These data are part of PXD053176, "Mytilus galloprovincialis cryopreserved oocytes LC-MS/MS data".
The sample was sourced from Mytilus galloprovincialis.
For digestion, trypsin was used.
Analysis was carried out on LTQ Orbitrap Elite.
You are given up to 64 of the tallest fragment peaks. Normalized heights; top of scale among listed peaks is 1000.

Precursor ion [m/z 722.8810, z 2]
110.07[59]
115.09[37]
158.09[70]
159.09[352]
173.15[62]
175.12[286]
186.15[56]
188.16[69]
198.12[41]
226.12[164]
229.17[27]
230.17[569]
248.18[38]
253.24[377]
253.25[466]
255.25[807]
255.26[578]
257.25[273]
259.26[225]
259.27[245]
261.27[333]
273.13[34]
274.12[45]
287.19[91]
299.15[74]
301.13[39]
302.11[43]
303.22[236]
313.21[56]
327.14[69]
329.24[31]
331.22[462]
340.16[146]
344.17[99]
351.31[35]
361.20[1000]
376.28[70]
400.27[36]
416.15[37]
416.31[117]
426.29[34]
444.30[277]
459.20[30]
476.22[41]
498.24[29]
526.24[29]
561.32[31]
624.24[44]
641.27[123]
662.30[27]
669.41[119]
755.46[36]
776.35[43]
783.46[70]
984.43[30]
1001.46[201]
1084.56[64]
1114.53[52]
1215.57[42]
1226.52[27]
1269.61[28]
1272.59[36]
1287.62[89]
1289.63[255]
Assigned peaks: y1-NH3 at 158.09, immonium W at 159.09, y1 at 175.12, intact tag at 230.17, a1 at 303.22, b1 at 331.22, int PQN at 340.16, y2-NH3 at 344.17, y2 at 361.20, int NWD at 416.15, a2 at 416.31, b2-H2O at 426.29, b2 at 444.30, y3-NH3 at 459.20, y3 at 476.22, int PQNW at 526.24, int PQNWD at 641.27, y4 at 662.30, b4 at 669.41, a5 at 755.46, y5 at 776.35, b5 at 783.46, y7-NH3 at 984.43, y7 at 1001.46, b7 at 1084.56, y8 at 1114.53
Sequence: (+229.16)-TLPQNWDWR (high)
Modifications: a TMT 6/10/11-plex tag on the N-terminus
Elemental formula: C64[13C]4H98N17[15N]O17
Theoretical neutral mass: 1443.7462 Da
Intensity explained: 47%
Bond coverage: 7 of 8
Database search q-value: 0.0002
Neutral mass: 1443.747 Da
Order not fixed by the main ion series: P3-Q4